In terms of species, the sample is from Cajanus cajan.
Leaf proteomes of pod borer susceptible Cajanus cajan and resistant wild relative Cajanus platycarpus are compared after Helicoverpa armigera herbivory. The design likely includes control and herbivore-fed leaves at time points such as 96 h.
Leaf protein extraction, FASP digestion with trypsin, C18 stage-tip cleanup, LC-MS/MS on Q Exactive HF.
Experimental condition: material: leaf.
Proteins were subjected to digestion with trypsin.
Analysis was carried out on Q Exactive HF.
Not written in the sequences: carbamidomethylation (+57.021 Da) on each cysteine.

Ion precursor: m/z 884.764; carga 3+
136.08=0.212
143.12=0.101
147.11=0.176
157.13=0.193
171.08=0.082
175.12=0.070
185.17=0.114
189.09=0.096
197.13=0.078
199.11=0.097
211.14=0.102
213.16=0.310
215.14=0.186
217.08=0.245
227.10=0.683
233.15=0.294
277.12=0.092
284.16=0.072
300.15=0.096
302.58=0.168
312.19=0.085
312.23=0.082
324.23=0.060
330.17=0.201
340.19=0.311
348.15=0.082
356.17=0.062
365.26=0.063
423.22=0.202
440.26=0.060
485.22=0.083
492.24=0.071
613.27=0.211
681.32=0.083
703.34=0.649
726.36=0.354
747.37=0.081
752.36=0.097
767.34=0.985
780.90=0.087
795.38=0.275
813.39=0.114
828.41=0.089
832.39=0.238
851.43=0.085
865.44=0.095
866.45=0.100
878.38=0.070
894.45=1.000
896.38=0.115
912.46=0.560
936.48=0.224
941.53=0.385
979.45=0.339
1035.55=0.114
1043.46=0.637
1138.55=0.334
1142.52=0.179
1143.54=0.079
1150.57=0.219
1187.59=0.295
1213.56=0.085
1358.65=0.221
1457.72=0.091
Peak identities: y1 +K = 147.11 | y7 = 767.34 | y8 +E = 896.38 | y9 +F = 1043.46 | y10 +V = 1142.52 | y11 +A = 1213.56 | b3 +AFH = 356.17 | b4 +E = 485.22 | b5 +Q = 613.27 | b6 +L = 726.36 | b7 +S = 813.39 | b8 +V = 912.46 | b10 +PE = 1138.55 | y7-CH4SO = 703.34 | y8-CH4SO = 832.39 | y8-H2O = 878.38 | y9-CH4SO = 979.45 | b7-H2O = 795.38 | b8-H2O = 894.45 | b14-NH3²⁺ = 747.37 | b21-H2O²⁺ = 1143.54 | internal TS-H2O = 171.08 | internal TS = 189.09 | internal VP = 197.13 | internal PE-CO = 199.11 | internal IT = 215.14 | internal PE = 227.10 | internal FE = 277.12 | internal SVP = 284.16 | internal PEI = 340.19
Likeliest peptide: AFHEQLSVPEITSAVFEPSSM(ox)MAK (confidence 50%); else AFHEQLSVPEITSAVFEPSSMM(ox)AK (confidence 45%)
Observed mass: 2651.270 Da